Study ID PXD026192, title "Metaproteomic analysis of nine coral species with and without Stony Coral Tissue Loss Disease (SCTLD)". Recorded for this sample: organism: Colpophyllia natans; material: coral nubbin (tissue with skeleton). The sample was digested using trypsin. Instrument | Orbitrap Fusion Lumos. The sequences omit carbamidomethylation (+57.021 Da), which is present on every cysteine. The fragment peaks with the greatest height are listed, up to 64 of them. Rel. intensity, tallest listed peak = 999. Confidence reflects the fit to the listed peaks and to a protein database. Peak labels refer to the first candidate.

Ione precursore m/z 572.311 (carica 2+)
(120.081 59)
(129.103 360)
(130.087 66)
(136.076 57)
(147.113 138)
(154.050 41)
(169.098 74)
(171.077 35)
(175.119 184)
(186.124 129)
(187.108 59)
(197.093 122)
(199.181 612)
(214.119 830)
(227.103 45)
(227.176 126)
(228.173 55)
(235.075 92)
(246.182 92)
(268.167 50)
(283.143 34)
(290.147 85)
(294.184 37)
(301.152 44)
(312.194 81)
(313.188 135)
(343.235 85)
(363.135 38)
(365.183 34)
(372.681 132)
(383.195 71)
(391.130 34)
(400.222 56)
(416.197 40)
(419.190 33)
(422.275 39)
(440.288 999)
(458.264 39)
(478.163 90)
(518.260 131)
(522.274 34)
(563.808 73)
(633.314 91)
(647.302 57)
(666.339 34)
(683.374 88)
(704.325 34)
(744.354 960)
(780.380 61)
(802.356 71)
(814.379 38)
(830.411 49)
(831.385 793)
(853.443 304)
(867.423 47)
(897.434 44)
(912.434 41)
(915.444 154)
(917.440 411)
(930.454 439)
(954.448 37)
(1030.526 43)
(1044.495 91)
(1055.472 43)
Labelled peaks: 129.103 (y1-18) | 130.087 (y1-17) | 147.113 (y1) | 199.181 (a2) | 227.176 (b2) | 228.173 (y2-18) | 246.182 (y2) | 294.184 (int. PPV) | 343.235 (y3) | 363.135 (int. SM[+15.9949]Q) | 391.130 (int. M[+15.9949]QD) | 422.275 (y4-18) | 440.288 (y4) | 478.163 (int. SM[+15.9949]QD) | 683.374 (y6) | 704.325 (b6) | 830.411 (y7) | 853.443 (y8-64) | 917.440 (y8) | 1030.526 (y9)
Proposed peptides: {"LISM[+15.9949]QDPPVK": "99%"}
Calculated mass: 1142.6005 Da
Residues the ladder does not order: Q5-D6